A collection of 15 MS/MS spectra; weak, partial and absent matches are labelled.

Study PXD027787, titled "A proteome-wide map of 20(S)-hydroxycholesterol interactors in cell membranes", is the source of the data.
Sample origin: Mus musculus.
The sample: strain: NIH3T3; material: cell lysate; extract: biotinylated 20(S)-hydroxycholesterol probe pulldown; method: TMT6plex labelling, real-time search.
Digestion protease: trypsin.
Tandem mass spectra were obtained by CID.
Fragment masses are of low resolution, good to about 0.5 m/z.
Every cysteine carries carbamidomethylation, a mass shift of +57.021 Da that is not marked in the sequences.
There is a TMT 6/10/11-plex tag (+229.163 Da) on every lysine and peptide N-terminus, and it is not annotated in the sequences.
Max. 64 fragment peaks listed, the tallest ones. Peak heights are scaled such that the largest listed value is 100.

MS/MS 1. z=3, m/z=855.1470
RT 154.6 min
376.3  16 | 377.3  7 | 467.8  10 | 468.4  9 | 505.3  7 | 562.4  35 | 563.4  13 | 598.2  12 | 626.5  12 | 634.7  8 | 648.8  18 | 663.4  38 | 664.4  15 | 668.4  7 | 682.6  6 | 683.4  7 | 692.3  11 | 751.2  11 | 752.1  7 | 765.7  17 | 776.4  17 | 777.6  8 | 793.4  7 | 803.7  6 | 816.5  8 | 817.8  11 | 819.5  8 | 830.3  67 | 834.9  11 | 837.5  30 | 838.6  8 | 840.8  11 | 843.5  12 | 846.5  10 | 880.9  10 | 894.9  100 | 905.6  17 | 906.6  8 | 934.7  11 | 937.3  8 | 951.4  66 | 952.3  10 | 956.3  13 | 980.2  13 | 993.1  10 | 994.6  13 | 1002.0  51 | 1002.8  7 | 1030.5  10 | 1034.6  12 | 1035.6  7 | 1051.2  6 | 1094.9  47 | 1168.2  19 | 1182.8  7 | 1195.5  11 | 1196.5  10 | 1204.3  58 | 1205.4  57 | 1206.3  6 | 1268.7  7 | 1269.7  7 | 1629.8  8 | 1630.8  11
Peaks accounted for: b11++ = 894.9 | b10++ = 830.3 | b12++ = 951.4 | b13++ = 1002.0 | b15++ = 1094.9 | y4 = 663.4 | y3 = 562.4 | b7++ = 648.8 | y5 = 776.4 | b9++ = 765.7 | y6 = 905.6 | y1 = 376.3 | y4 isotope = 664.4 | y3 isotope = 563.4 | b6++ = 598.2 | y7 = 1034.6 | b8++ = 692.3 | b4 = 934.7 | b14++ = 1030.5 | b4++ = 467.8 | y6 isotope = 906.6 | y5 isotope = 777.6 | y12 = 1629.8 | y9 = 1268.7 | y7 isotope = 1035.6 | y2 = 505.3 | y9 isotope = 1269.7
Best hit: FSLKPYTSFEELTGEK, probability 99%
Mass error: +0.1 ppm | Explained intensity: 58% | Residues whose order the peaks leave open: F1-K4, P5-Y6

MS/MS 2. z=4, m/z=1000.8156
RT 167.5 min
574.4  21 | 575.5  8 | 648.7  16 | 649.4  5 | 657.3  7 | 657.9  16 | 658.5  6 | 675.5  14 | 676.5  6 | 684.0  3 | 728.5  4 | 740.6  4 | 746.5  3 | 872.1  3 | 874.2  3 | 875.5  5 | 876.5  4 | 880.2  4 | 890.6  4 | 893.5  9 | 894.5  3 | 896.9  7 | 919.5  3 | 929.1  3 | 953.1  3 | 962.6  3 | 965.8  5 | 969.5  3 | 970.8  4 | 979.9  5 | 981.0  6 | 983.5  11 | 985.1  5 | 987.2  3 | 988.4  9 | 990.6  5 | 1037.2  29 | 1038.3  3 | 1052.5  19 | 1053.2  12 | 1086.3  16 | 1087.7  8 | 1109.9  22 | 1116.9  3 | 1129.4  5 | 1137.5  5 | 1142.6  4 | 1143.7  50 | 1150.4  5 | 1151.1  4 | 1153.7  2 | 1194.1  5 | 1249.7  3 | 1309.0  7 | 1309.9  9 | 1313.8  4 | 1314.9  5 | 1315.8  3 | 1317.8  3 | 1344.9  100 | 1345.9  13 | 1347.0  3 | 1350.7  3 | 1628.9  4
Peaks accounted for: y3 = 574.4 | b16++ = 1052.5 | y4 = 675.5 | y6 = 893.5 | y7-H2O = 988.4 | y3 isotope = 575.5 | y4 isotope = 676.5 | y6-H2O = 875.5 | y10 = 1313.8 | b10 = 1249.7 | y5 = 746.5 | y6 isotope = 894.5 | b11 = 1350.7
Best hit: LAGAWASEAYTPQGLKPVSTEAPPIIFATPTK, probability 90%
Mass error: +0.1 ppm | Explained intensity: 19% | Residues whose order the peaks leave open: L1-Y10, P12-K16, P17-A22, P23-I26, P30-K32

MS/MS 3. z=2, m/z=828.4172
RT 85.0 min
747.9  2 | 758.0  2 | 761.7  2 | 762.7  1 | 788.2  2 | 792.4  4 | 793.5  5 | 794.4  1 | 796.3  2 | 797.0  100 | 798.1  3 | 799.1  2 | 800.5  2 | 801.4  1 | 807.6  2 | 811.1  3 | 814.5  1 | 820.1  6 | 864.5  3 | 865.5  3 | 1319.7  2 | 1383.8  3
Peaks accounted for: b5 = 792.4 | y7 = 864.5
Best hit: ATFQDSNM[Oxidation]LEVR, probability 60%

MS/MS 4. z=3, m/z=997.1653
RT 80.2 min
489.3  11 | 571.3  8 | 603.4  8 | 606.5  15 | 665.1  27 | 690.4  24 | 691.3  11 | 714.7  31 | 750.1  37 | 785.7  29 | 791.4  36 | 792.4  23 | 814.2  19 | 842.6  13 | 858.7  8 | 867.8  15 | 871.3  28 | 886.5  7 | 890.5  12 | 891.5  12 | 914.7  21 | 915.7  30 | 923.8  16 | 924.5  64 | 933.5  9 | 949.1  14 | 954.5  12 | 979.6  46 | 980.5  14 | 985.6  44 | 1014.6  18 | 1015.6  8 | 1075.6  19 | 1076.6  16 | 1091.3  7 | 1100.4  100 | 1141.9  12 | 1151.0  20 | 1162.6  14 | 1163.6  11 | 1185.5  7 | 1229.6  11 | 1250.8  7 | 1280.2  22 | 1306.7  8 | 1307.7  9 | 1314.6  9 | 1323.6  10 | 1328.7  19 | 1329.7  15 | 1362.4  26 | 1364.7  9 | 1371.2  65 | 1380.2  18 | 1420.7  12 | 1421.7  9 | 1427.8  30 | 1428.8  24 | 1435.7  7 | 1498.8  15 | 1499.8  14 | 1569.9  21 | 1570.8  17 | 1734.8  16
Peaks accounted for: b24++ = 1100.4 | y23-H2O++ = 979.6 | b15++ = 750.1 | y8 = 791.4 | b14++ = 714.7 | b14 = 1427.8 | b16++ = 785.7 | b19++ = 871.3 | b13++ = 665.1 | b14 isotope = 1428.8 | y7 = 690.4 | y8 isotope = 792.4 | b16 = 1569.9 | b20++ = 914.7 | b25++ = 1151.0 | y11 = 1075.6 | b13 = 1328.7 | b17++ = 814.2 | b9 = 1014.6 | b30++ = 1380.2 | b16 isotope = 1570.8 | y11 isotope = 1076.6 | b13 isotope = 1329.7 | b15 = 1498.8 | b21-H2O++ = 949.1 | b15 isotope = 1499.8 | y12 = 1162.6 | b18++ = 842.6 | y9 = 890.5 | y16 = 1420.7 | y7 isotope = 691.3 | y5 = 489.3 | b12 = 1229.6 | y12 isotope = 1163.6 | b29++ = 1323.6 | y16 isotope = 1421.7 | y6 = 603.4 | b9 isotope = 1015.6 | b4 = 571.3 | y14 = 1306.7 | b24-H2O++ = 1091.3 | b7 = 886.5
Best hit: AAAQEADGAGSAVVAAGGGSSGQVTSNGSIGR, probability 99%
Mass error: +1.4 ppm | Explained intensity: 66% | Residues whose order the peaks leave open: A1-Q4, E5-D7, G8-A9, G10-A12, G22-Q23, G28-S29, G31-R32

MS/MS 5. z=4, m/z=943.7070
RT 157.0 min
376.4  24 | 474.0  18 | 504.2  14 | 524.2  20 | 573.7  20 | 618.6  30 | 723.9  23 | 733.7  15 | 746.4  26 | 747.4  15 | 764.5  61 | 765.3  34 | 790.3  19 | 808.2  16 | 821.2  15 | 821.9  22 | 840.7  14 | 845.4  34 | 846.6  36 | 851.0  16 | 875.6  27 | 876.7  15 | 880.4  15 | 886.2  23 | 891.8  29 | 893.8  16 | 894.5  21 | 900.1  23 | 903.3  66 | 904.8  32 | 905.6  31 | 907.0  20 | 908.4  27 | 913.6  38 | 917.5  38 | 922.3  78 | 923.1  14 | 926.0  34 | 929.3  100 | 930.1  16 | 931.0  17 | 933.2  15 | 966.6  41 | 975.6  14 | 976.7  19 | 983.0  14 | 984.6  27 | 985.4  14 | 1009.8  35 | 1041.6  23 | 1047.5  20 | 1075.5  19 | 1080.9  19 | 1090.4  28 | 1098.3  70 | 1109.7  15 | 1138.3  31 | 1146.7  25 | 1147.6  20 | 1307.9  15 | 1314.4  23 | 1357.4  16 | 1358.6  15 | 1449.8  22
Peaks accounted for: y16++ = 1098.3 | b15++ = 903.3 | b5 = 764.5 | b14++ = 846.6 | b5 isotope = 765.3 | y13++ = 904.8 | b19-H2O++ = 1138.3 | y3 = 618.6 | y14++ = 984.6 | y5 = 875.6 | b5-H2O or y4 = 746.4 | b9 = 1146.7 | y1 = 376.4 | b9 isotope = 1147.6 | b8 = 1047.5 | y6++ = 474.0 | b22++ = 1357.4 | y5 isotope = 876.7 | b16++ = 983.0 | y12++ = 840.7 | y14-H2O++ = 975.6
Best hit: GEM[Oxidation]SNPGEVCSALNLCQSLQEYLAEQNQK, probability 90%
Mass error: +0.9 ppm | Explained intensity: 37% | Residues whose order the peaks leave open: G1-N5, P6-E8, C10-L13, S18-Y22, E25-Q26, N27-Q28

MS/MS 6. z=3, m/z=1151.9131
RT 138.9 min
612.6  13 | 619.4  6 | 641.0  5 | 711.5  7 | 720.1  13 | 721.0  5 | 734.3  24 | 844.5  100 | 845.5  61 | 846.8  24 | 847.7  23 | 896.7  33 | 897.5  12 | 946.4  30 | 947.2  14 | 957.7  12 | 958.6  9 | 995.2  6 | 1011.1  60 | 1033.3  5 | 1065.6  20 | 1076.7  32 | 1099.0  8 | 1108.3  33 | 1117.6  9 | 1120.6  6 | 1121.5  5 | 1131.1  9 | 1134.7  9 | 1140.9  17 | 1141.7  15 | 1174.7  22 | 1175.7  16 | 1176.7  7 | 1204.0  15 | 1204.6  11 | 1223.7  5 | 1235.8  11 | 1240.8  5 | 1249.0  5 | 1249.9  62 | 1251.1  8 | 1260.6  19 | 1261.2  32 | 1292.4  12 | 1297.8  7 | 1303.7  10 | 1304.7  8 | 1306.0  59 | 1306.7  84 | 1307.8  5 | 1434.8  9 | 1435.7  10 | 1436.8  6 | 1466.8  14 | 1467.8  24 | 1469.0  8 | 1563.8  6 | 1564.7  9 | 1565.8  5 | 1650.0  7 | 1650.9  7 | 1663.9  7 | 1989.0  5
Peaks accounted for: y5 = 844.5 | y5 isotope = 845.5 | b18++ = 1306.0 | b11++ = 896.7 | b12++ or y14++ = 946.4 | b8++ = 734.3 | y8 = 1174.7 | b15++ = 1140.9 | y8 isotope = 1175.7 | b8 = 1466.8 | b6++ = 612.6 | y6 = 957.7 | y9 = 1303.7 | y7 = 1117.6 | y10 = 1434.8 | y9 isotope = 1304.7 | y3 = 619.4 | b7++ = 641.0 | b6 = 1223.7 | b17++ = 1249.0
Best hit: ETNKYEGWPEVVEMEGCIPQKQD, probability 99%
Mass error: -0.8 ppm | Explained intensity: 40% | Residues whose order the peaks leave open: E1-E6, P9-V11, V12-E13, P19-Q20, K21-D23

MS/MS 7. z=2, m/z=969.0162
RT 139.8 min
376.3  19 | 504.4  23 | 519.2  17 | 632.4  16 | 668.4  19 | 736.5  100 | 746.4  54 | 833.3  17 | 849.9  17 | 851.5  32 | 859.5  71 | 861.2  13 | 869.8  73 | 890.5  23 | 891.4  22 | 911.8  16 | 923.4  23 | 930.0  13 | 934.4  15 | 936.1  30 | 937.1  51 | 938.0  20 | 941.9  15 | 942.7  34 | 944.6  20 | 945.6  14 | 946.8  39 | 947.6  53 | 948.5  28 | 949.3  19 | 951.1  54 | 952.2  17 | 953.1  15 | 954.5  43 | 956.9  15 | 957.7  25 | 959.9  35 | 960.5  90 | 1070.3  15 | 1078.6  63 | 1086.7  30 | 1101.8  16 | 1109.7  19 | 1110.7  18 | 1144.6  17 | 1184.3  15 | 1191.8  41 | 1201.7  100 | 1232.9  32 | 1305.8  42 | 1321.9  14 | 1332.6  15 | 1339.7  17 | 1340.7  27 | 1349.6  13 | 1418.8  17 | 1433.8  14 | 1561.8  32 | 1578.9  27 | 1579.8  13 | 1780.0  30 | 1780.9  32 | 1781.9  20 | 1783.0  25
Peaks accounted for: b8 = 1201.7 | y4 = 736.5 | b5 = 859.5 | y7 = 1078.6 | b4 = 746.4 | b6-H2O = 954.5 | y9 = 1305.8 | y8 = 1191.8 | parent-H2O++ = 959.9 | y5 = 851.5 | b11 = 1561.8 | b7 = 1086.7 | y11 = 1578.9 | y2 = 504.4 | a6 = 944.6 | y1 = 376.3 | b2 = 519.2 | y10 = 1418.8 | b3 = 632.4 | b9 = 1332.6 | b10 = 1433.8 | y11 isotope = 1579.8
Best hit: ECLNLLNDMTQK, probability 99%
Mass error: +0.8 ppm | Explained intensity: 43% | Residues whose order the peaks leave open: L6-N7

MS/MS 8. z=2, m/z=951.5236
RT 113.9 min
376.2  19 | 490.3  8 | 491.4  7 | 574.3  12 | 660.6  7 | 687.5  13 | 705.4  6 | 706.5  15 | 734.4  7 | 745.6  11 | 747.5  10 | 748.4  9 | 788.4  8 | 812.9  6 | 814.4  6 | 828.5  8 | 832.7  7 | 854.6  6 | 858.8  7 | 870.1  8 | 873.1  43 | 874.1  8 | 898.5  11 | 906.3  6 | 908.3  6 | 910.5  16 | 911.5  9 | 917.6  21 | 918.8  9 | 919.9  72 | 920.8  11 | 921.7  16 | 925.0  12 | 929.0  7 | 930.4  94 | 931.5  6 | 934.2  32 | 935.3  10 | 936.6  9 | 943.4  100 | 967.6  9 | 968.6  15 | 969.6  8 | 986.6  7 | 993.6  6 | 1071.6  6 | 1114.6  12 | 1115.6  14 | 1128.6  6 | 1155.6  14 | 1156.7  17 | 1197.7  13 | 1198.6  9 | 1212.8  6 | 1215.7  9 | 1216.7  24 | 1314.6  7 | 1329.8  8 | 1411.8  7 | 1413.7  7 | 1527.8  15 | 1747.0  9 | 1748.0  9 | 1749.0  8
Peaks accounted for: parent-NH3++ = 943.4 | y1 = 376.2 | y6 = 910.5 | b8 = 1155.6 | y9-H2O = 1197.7 | b4 = 687.5 | y8 = 1114.6 | b3 = 574.3 | y5 = 747.5 | y7 = 967.6 | y9 = 1215.7 | y6 isotope = 911.5 | b5 = 788.4 | y2 = 490.3 | b9 = 1212.8
Best hit: DTQLTFGYGTVNK, probability 99%
Mass error: +1.4 ppm | Explained intensity: 28% | Residues whose order the peaks leave open: D1-Q3, T10-V11

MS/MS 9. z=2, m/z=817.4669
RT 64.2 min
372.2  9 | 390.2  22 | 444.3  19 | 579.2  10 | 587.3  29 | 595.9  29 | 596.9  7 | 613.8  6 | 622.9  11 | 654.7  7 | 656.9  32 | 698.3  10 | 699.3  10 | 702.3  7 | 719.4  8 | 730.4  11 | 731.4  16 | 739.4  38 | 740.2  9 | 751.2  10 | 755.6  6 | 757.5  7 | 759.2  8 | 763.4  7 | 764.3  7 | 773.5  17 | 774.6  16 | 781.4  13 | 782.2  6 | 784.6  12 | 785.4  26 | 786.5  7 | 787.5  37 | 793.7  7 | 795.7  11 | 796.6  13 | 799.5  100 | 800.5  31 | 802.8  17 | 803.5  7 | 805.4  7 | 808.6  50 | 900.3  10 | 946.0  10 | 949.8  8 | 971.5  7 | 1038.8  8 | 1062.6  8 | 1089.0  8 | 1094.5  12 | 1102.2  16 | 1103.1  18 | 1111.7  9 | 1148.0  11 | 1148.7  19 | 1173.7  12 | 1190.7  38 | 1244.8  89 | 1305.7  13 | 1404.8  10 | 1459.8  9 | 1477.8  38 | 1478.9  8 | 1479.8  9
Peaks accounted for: b7 = 1244.8 | parent-H2O++ = 808.6 | y8 = 1190.7 | y8++ = 595.9 | y3 = 390.2 | b2 = 444.3 | y9 = 1305.7 | y8-NH3 = 1173.7 | b7++ = 622.9 | b9++ = 730.4 | b6-H2O = 1111.7 | b9 = 1459.8 | y3-H2O = 372.2 | y7 = 1062.6
Best hit: VDQLKSDQSR, probability 99%
Mass error: -0.5 ppm | Explained intensity: 30% | Residues whose order the peaks leave open: L4-D7, Q8-S9

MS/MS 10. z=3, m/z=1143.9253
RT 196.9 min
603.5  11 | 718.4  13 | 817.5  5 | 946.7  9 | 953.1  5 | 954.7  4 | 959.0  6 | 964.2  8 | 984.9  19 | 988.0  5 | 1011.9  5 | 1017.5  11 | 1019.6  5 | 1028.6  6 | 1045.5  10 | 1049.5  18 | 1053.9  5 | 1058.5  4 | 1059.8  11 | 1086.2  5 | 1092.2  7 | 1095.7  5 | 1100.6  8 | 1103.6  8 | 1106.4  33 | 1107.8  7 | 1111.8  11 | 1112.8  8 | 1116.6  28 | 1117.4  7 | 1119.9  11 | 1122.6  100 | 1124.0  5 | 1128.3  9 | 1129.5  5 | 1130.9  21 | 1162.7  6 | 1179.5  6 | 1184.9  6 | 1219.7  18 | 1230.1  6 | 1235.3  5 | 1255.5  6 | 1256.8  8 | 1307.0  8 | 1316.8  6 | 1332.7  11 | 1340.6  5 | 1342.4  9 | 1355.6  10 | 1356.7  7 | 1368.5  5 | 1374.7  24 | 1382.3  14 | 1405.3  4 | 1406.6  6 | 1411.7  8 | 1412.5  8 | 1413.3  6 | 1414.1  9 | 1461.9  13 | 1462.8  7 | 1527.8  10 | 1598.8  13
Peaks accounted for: b17++ or y7 = 1106.4 | b10 = 1374.7 | b15++ or b7 = 984.9 | y8 = 1219.7 | b16++ = 1049.5 | y10 = 1461.9 | y4 = 718.4 | y11 = 1598.8 | y9 = 1332.7 | y3 = 603.5 | b24++ = 1527.8 | y6 = 946.7 | b22++ = 1414.1 | y14++ = 964.2 | y10 isotope = 1462.8 | b18++ = 1162.7 | y5 = 817.5 | y16++ = 1086.2
Best hit: VLESINVQM[Oxidation]DENTLHEILCEVDLNK, probability 99%
Mass error: -0.9 ppm | Explained intensity: 34% | Residues whose order the peaks leave open: V1-M9, N12-L14, L23-N24

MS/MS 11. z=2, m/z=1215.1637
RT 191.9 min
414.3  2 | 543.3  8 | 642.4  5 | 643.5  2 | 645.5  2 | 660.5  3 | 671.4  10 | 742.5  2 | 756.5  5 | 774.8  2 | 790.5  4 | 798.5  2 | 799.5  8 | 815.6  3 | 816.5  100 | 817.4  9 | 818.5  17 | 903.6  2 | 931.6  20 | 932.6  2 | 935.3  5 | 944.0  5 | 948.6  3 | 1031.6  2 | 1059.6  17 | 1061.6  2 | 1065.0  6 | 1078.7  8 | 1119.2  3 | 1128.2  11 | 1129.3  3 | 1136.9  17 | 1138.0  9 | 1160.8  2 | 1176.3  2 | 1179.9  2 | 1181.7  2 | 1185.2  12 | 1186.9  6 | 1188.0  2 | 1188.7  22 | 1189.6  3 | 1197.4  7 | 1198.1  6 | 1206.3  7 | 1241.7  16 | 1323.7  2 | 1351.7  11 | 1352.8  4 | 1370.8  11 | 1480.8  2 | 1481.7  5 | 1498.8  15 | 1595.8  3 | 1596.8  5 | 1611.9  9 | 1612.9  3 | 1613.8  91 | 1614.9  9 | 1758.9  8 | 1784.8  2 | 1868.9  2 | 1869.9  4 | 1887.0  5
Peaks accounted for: y5 = 816.5 | b11 = 1613.8 | b8 = 1188.7 | y6 or b6 = 931.6 | b7 = 1059.6 | b5 = 818.5 | y8 = 1241.7 | y10 or b10 = 1498.8 | b15++ = 1128.2 | b9 = 1351.7 | y9 = 1370.8 | b4 = 671.4 | y11 = 1611.9 | b11 isotope = 1614.9 | y5 isotope = 817.4 | y5-NH3 = 799.5 | b3 = 543.3 | y7 = 1078.7 | y12 = 1758.9 | parent-H2O++ = 1206.3 | y15++ = 1065.0 | y13 = 1887.0 | b11-NH3 = 1596.8 | y13++ = 944.0 | a5 = 790.5 | b8 isotope = 1189.6 | y11 isotope = 1612.9 | b11-H2O = 1595.8 | a6 = 903.6 | a9 = 1323.7 | y5-H2O = 798.5 | y4-NH3 = 742.5 | b13 = 1784.8 | b2 = 414.3 | y7-NH3 = 1061.6 | y3 = 645.5 | a7 = 1031.6
Best hit: ALEQFLQEYFDGNLKR, probability 99%
Mass error: -1.1 ppm | Explained intensity: 79% | Residues whose order the peaks leave open: L6-Q7, F10-D11, G12-N13, L14-K15

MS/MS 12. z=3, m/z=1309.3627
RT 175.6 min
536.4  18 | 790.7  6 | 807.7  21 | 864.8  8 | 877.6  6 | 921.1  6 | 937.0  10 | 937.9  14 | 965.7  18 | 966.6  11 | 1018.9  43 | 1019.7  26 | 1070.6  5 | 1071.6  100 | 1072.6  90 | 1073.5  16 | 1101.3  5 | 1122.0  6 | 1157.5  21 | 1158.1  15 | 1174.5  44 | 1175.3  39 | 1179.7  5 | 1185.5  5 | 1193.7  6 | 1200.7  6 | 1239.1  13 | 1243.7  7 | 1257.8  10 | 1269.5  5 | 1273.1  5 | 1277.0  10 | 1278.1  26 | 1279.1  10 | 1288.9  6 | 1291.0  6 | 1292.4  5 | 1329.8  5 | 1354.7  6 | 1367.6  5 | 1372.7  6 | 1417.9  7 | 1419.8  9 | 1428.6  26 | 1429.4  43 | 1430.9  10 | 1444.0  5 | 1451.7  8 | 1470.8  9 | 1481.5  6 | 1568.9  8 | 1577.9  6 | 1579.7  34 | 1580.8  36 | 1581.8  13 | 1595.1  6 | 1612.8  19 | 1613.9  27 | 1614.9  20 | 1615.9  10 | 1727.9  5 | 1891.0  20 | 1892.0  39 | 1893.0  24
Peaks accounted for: y7 = 1071.6 | y20++ = 1174.5 | y17++ = 1018.9 | b12 isotope = 1580.8 | b12 = 1579.7 | y13 = 1613.9 | b25++ = 1428.6 | y13++ = 807.7 | b19++ = 1157.5 | b15 = 1891.0 | y13 isotope = 1614.9 | y7++ = 536.4 | b11 = 1451.7 | b9 = 1193.7 | b22-H2O++ = 1291.0 | y5 = 877.6 | y23++ = 1367.6
Best hit: GGSLQTCIFEEQPTLPVLLPTSSGLPPGWEEK, probability 60%

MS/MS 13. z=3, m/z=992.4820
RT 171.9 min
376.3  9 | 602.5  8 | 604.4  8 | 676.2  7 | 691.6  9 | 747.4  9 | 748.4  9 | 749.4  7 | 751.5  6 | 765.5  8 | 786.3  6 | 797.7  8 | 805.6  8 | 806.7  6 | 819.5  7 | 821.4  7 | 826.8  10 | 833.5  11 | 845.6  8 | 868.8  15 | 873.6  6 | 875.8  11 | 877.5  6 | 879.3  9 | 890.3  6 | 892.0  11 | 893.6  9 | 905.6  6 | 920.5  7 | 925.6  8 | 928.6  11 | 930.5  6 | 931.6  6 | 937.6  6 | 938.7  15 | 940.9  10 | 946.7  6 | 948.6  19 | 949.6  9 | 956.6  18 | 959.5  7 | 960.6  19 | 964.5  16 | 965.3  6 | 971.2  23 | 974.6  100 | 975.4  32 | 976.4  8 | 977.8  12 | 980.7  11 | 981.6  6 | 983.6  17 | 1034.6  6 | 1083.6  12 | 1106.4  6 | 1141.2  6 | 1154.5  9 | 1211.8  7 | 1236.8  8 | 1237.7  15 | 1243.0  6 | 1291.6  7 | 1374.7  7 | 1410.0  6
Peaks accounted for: y8 = 1083.6 | b11++ = 826.8 | y1 = 376.3 | b4-H2O = 747.4 | y11++ = 691.6 | b7 = 1154.5 | y5-NH3 = 805.6 | b4 = 765.5 | y3 = 604.4 | b10++ = 797.7 | b20-H2O++ = 1291.6 | y9 = 1211.8 | b19++ = 1243.0 | y4 = 751.5
Best hit: DWSFPYEYNYGLQGGM[Oxidation]AFLDK, probability 90%
Mass error: -0.4 ppm | Explained intensity: 17% | Residues whose order the peaks leave open: D1-F4, P5-E7, Y8-Y10, G14-A17

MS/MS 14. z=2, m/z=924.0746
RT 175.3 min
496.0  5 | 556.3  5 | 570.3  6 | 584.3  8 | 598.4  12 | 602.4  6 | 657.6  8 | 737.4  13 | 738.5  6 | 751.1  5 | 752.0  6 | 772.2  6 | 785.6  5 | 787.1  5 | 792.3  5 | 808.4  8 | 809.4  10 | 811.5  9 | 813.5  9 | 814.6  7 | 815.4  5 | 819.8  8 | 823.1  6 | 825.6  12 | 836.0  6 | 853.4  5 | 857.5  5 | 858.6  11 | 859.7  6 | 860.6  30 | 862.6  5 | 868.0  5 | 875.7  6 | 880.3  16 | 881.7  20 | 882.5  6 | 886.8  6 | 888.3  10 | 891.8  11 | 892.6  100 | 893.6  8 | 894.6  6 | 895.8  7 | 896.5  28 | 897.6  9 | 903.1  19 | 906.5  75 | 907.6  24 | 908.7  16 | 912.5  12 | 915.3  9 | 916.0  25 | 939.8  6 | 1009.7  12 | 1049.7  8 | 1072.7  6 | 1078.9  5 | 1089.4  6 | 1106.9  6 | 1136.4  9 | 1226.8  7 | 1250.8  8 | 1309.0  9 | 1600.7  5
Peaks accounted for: b4 = 598.4 | parent-H2O++ = 915.3 | b7 = 813.5 | a5 = 657.6 | a4 = 570.3 | a7 = 785.6
Best hit: ILAASGALSLVVM[Oxidation]K, probability 60%

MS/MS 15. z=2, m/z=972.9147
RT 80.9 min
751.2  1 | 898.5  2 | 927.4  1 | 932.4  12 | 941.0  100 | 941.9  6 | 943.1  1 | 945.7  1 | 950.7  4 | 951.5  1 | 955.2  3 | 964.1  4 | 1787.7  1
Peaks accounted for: parent-H2O++ = 964.1
Best hit: DYCM[Oxidation]YYNNNWTR, probability 60%